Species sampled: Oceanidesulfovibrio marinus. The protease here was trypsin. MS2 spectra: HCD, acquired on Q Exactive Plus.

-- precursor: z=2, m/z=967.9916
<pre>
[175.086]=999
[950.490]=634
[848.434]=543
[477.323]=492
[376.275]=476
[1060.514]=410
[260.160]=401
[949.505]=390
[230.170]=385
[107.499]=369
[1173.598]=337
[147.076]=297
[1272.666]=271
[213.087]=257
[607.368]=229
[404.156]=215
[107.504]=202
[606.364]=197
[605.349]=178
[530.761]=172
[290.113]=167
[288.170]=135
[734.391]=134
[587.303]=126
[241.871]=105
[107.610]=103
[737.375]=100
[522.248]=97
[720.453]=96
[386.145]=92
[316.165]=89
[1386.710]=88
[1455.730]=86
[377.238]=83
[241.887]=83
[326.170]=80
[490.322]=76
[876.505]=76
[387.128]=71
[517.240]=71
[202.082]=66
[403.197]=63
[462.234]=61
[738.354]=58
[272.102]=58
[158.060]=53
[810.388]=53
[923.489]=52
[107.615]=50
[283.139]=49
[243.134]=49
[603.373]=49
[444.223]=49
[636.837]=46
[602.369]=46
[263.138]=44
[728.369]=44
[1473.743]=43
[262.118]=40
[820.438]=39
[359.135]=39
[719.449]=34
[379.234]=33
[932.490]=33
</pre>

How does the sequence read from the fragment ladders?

The neutral mass of the precursor (m/z 967.9916, 2+) is 1933.969 Da.

Take water plus a proton (19.018) as the start and read the y series from the C-terminus:
y1 147.076: +128.058 = Q
y2 260.160: +113.084 = L/I
y? 462.234: +202.074 = a gap that may be A + M, or D + S (this step gives no order)
MH+ - last y ion: 1472.74 = a gap that this step does not resolve

From the N-terminus, the b series, with one proton (1.007) as its origin:
b1 377.238: +376.231 = F with the terminal +229.16
b2 490.322: +113.084 = L/I
b3 605.349: +115.027 = D
b4 734.391: +129.042 = E
b5 848.434: +114.043 = N
b7 1060.514: +212.080 = a gap that may be D + P (this step gives no order)
b8 1173.598: +113.084 = L/I
b9 1272.666: +99.068 = V
b10 1386.710: +114.044 = N
b11 1473.743: +87.033 = S
Between the last b ion and the whole peptide (MH+ - H2O): 443.22 = a gap that this step does not resolve

Combined: (tmt)-FLDEN[212.080 Da]LVNS[202.074 Da]LQ. These steps give only the mass of each gap. L = Leu or Ile.

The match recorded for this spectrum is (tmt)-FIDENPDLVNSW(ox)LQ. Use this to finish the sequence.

PD weighs 212.080, for the gap of 212.080.
W(ox) weighs 202.074, for the gap of 202.074.
The whole peptide comes to 1933.962 Da, against 1933.969 measured.

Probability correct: 0.90
What each peak is:
147.076,y1
230.170,cleaved tag
243.134,y2-NH3
260.160,y2
326.170,internal PDL
377.238,b1
386.145,internal NSW(ox)-H2O
403.197,internal SW(ox)L
404.156,internal NSW(ox)
444.223,y3-H2O
462.234,y3
490.322,b2
517.240,internal NSW(ox)L
605.349,b3
734.391,b4
820.438,a5
848.434,b5
1060.514,b7
1173.598,b8
1272.666,b9
1386.710,b10
1455.730,b11-H2O
1473.743,b11